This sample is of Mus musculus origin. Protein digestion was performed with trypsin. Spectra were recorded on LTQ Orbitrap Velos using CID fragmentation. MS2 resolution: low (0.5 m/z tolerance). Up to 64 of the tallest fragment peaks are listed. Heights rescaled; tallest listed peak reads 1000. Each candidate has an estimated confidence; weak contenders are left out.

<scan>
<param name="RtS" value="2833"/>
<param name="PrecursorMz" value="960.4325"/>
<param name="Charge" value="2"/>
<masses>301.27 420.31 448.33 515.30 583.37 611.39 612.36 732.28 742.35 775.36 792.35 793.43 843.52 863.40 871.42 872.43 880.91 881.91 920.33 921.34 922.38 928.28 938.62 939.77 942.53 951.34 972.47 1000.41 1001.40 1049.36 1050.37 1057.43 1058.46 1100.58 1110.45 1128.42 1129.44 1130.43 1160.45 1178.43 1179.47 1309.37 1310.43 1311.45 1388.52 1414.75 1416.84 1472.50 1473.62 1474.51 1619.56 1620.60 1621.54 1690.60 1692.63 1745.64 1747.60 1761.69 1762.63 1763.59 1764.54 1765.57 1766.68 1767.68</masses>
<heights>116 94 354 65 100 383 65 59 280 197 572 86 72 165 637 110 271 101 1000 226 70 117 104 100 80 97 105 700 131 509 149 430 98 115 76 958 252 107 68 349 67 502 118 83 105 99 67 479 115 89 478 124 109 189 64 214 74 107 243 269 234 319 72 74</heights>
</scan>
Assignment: (+229.16)-AFYMEEGAPYC(+125.05)ER (99%)
Modifications: a TMT 6/10/11-plex tag on the N-terminus and N-ethylmaleimide on C11 | Chemical formula: C83[13C]4H123N18[15N]O26S2 | Theoretical neutral mass: 1918.8433 Da | Mass error: +3.7 ppm | Species: Mus musculus | Neutral mass: 1918.850 Da
Fragment ions: b1+ = 301.27, a2+ = 420.31, b2+ = 448.33, a3+ = 583.37, b3+ = 611.39, b3+ iso1 = 612.36, b4+ = 742.35, y5+ = 792.35, y5+ iso1 = 793.43, a5+ = 843.52, y6+ = 863.40, b5+ = 871.42, b5+ iso1 = 872.43, y7+ = 920.33, y7+ iso1 = 921.34, parent-H2O++ = 951.34, b6+ = 1000.41, b6+ iso1 = 1001.40, y8+ = 1049.36, y8+ iso1 = 1050.37, b7+ = 1057.43, b7+ iso1 = 1058.46, b8-H2O+ = 1110.45, b8+ = 1128.42, b8+ iso1 = 1129.44, y9-H2O+ = 1160.45, y9+ = 1178.43, y9+ iso1 = 1179.47, y10+ = 1309.37, y10+ iso1 = 1310.43, b10+ = 1388.52, y11+ = 1472.50, y11+ iso1 = 1473.62, y12+ = 1619.56, y12+ iso1 = 1620.60, b12+ = 1745.64